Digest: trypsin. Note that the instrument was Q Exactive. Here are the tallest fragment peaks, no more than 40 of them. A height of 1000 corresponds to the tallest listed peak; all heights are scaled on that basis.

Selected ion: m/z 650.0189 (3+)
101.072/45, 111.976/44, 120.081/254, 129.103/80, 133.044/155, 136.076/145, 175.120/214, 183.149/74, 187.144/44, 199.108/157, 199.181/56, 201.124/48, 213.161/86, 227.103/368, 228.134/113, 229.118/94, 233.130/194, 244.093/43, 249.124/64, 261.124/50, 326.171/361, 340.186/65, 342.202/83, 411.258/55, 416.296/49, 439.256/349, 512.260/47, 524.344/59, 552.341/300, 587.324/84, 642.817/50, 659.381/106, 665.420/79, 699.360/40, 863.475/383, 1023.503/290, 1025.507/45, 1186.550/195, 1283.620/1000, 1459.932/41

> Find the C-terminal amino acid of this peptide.
Arginine, R.

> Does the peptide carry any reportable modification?
Yes. Modification(s): carbamidomethylation on C9.

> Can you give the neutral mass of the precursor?
Neutral mass = 3 × (m/z − 1.00728) = 1947.035 Da.

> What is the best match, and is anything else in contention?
{"IPEVLIPYC(cam)GFNEIKR": 0.99}

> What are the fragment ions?
120.081: imm(F), 133.044: imm(C(cam)), 136.076: imm(Y), 175.120: y1, 183.149: a2, 199.108: int. PE-CO, 201.124: int. EV-CO, 213.161: int. VL, 227.103: int. PE, 229.118: int. EV, 233.130: int. PY-CO, 244.093: int. NE, 261.124: int. PY, 326.171: int. PEV, 340.186: b3, 342.202: int. EVL, 411.258: a4, 416.296: y3, 439.256: b4, 512.260: y8^2, 524.344: a5, 552.341: b5, 659.381: y5, 665.420: b6, 863.475: y7, 1023.503: y8, 1186.550: y9, 1283.620: y10

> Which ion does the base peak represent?
m/z 1283.620 is y10: the last 10 residues (PYCGFNEIKR), charge 1+.